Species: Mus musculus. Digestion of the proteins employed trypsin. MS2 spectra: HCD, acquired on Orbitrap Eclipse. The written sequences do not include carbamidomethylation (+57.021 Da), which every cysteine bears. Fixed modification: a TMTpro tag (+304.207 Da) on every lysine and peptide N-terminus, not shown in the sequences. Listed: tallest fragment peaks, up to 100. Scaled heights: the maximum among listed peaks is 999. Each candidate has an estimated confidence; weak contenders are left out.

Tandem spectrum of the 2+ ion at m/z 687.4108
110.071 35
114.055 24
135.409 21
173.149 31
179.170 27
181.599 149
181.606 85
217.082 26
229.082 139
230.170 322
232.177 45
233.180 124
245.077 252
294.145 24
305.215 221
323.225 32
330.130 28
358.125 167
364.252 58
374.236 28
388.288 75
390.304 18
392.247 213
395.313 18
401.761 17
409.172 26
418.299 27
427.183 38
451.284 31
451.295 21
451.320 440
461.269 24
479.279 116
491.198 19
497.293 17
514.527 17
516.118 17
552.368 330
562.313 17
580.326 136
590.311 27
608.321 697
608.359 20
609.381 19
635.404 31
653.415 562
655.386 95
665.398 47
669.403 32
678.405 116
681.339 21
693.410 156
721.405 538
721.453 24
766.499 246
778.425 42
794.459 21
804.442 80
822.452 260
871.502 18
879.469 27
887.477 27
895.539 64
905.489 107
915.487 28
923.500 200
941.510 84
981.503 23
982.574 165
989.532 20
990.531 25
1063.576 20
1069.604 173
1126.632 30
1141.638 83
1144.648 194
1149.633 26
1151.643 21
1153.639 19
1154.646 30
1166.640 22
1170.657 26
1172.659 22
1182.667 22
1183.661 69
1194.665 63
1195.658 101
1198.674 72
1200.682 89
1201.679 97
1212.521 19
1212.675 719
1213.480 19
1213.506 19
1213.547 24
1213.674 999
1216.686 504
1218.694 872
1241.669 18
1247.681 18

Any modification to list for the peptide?
No modification to report.

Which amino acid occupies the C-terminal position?
Lysine, i.e. K.

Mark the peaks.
{"451.320": "y1 +K", "552.368": "y2 +T", "653.415": "y3 +T", "766.499": "y4 +I", "895.539": "y5 +E", "982.574": "y6 +S", "392.247": "b1 +S", "479.279": "b2 +S", "608.321": "b3 +E", "721.405": "b4 +I", "822.452": "b5 +T", "923.500": "b6 +T", "635.404": "y3-H2O", "461.269": "b2-H2O", "590.311": "b3-H2O", "804.442": "b5-H2O", "905.489": "b6-H2O", "364.252": "a1", "451.284": "a2", "580.326": "a3", "693.410": "a4", "794.459": "a5", "678.405": "parent-H2O++", "305.215": "cleaved tag"}

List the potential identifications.
1. SSEITTK (very strong, 99%)

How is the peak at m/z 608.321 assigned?
m/z 608.321 is assigned as b3, that is, the first 3 residues (SSE), charge 1+.

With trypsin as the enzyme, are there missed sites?
No missed cleavages.

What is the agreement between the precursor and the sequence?
Calculation gives m/z 687.4102, hence an error of +0.8 ppm.

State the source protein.
Prothymosin alpha (Ptma, P26350), residues 9 to 15; number of other genes with the same peptide: 1.